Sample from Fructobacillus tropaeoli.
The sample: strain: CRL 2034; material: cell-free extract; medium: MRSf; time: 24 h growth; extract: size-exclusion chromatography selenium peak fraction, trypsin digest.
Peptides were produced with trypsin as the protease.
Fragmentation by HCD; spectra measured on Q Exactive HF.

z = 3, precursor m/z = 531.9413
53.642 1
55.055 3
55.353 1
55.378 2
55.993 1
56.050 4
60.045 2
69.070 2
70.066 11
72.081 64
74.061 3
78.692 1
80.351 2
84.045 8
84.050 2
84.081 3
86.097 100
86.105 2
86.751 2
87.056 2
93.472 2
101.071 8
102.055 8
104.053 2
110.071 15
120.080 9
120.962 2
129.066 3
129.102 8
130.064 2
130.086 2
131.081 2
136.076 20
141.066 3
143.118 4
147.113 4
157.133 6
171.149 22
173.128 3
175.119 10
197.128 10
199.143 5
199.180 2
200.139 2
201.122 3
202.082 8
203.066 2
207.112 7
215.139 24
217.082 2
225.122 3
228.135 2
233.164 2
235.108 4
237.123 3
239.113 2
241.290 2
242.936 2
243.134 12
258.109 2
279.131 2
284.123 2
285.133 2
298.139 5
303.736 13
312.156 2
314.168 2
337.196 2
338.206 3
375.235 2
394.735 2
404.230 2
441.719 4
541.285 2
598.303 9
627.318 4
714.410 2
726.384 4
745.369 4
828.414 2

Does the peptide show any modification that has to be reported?
No.

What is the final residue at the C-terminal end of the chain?
That is arginine (R).

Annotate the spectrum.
{"y1 +R": 175.119, "y3 +QT": 404.230, "y4 +H": 541.285, "y5 +G": 598.303, "y6 +F": 745.369, "y7^2 +H": 441.719, "b2 +EL": 243.134, "b2-H2O": 225.122, "b3-H2O": 338.206, "a1": 102.055, "a2": 215.139, "internal AG": 129.066, "internal AGV": 228.135, "internal EAG": 258.109, "internal HF": 285.133, "internal LEA": 314.168, "imm V": 72.081, "imm T": 74.061, "imm E-H2O": 84.045, "imm L/I": 86.097, "imm Q": 101.071, "imm H": 110.071, "imm F": 120.080}

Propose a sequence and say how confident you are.
ELLEAGVHFGHQTR [99%]

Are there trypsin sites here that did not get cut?
No missed cleavages.

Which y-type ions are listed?
y1, y3, y4, y5, y6 and y7.

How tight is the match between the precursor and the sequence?
The mass error is -2.4 ppm, as the calculated m/z is 531.9426.